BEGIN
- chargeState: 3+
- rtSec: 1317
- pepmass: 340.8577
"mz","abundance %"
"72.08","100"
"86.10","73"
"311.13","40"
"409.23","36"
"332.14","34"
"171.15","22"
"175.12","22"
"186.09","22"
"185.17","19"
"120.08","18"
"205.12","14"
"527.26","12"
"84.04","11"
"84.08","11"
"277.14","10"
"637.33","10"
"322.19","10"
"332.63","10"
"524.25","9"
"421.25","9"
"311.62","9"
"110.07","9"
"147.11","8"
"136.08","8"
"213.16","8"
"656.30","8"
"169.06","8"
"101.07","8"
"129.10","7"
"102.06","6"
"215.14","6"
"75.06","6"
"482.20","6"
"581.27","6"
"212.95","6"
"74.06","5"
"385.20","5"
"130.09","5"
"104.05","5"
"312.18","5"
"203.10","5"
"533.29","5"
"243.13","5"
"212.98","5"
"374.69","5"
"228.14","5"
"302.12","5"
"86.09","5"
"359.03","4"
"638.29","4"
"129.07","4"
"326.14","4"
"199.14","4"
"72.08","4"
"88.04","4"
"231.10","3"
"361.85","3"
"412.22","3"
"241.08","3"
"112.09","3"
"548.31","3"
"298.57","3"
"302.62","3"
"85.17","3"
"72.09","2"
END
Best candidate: VVGQLDPHR (0.98)
Share of listed intensity explained: 49%
Cleavages seen: 6 of 8
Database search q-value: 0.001
From protein: Glutaminyl-peptide cyclotransferase-like protein (QPCTL, Q0V8G3)
Position in protein: 85-93
Species: Bos taurus
Observed mass: 1019.551 Da
Identified fragments: 72.08 -> immonium V; 86.10 -> immonium L/I; 409.23 -> y3; 171.15 -> a2; 175.12 -> y1; 186.09 -> int GQ; 205.12 -> y3++; 84.04 -> immonium Q-NH3; 637.33 -> y5; 524.25 -> y4; 110.07 -> immonium H; 101.07 -> immonium Q; 312.18 -> y2; 374.69 -> y6-NH3++; 199.14 -> b2; 88.04 -> immonium D; 112.09 -> immonium R-NH3

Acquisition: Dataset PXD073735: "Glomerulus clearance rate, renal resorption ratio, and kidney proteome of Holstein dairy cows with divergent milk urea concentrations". Species sampled: Bos taurus. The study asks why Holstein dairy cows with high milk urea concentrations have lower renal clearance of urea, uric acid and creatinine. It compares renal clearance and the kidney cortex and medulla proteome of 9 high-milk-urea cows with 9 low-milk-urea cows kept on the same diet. Conditions of this sample: strain: German Holstein; material: kidney cortex and medulla; medium: total mixed ration, 15% crude protein. The proteins were cleaved with trypsin. The measurements were made on Q Exactive HF.